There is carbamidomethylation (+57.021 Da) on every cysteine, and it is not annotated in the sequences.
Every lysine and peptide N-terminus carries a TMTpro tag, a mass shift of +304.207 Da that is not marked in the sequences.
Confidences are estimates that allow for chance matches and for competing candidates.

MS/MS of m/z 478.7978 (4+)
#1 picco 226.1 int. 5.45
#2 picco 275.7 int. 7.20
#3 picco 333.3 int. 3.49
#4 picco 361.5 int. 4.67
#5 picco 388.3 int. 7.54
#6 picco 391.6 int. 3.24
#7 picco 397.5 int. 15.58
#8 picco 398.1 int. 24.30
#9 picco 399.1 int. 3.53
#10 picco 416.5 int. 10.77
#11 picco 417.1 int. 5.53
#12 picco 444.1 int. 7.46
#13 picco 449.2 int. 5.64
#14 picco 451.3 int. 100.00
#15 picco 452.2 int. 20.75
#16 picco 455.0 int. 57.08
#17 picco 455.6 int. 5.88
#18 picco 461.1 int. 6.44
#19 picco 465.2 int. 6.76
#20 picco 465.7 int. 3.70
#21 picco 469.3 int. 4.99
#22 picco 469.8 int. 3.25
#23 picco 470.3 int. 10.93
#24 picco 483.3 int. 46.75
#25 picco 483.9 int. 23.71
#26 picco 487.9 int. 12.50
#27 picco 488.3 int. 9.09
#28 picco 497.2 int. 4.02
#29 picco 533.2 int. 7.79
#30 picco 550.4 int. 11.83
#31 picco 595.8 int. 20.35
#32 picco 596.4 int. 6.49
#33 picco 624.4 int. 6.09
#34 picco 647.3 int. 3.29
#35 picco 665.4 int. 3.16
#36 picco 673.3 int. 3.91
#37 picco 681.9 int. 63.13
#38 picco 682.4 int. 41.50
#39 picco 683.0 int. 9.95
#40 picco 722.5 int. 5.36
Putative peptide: LDKPQGDVK
Reliability: firm
Mods: only the fixed ones | Chemical formula: C67[13C]21H149N15[15N]6O24 | Theoretical neutral mass: 1911.1611 Da | Precursor mass error: +0.5 ppm | Matched intensity: 47% | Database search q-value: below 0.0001 | Source protein: ABC transport protein BldKB (KY5_5222c, A0A291QEL2) | Location: 408-416
Assignments: 451.3 (y1), 550.4 (y2), 665.4 (y3), 722.5 (y4), 483.3 (b3^2), 595.8 (b5^2), 624.4 (b6^2), 681.9 (b7^2), 647.3 (y3-H2O), 452.2 (y1 13C)

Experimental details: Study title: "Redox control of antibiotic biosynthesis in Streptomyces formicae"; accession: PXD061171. Taxon: Streptomyces formicae. The sample: material: whole-cell biomass; medium: SFM agar; time: 5 days growth. Peptides were generated by digestion with trypsin. Fragmentation by CID; spectra measured on Orbitrap Eclipse. Fragment tolerance: 0.5 m/z.